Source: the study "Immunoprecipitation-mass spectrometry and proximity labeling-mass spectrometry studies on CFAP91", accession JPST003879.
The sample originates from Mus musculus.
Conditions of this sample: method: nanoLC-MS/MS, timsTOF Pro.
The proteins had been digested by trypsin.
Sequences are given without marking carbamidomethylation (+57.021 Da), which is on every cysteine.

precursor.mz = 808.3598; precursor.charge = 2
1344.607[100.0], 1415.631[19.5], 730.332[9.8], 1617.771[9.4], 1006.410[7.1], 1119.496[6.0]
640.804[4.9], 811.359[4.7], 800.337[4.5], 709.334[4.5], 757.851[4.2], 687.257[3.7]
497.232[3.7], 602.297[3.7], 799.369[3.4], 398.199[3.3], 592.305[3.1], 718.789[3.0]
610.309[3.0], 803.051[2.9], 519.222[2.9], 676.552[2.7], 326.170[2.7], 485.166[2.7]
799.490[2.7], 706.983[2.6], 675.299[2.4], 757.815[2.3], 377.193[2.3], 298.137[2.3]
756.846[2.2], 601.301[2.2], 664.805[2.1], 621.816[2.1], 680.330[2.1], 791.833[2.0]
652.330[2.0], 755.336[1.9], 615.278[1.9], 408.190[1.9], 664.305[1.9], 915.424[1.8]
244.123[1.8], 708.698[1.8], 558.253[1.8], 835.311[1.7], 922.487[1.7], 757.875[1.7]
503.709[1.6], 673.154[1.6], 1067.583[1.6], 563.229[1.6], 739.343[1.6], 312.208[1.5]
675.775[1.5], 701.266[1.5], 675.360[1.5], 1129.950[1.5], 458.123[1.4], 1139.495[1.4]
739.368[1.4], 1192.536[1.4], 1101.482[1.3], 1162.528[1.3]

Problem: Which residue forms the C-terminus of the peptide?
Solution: Arginine (R).

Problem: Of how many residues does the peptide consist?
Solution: Length: 15 residues.

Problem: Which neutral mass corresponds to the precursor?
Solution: By the relation M = (m/z − 1.00728) × 2, M is 1614.705 Da.

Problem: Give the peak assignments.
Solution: y12+ at 1344.607, y13+ at 1415.631, y6+ at 730.332, y8+ at 1006.410, y9+ at 1119.496, b6+ at 497.232, parent-H2O++ at 799.369, b7-H2O+ at 592.305, b7+ at 610.309, int EPA at 298.137, y5+ at 601.301, y11-H2O++ at 615.278, b5-H2O+ at 408.190, y8++ at 503.709, b8+ at 739.368, y9-H2O+ at 1101.482

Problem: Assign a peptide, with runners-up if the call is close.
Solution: EAAPGALEM(+15.99)EPAEER
Chance of being right: 99%

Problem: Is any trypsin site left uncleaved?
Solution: Count: 0.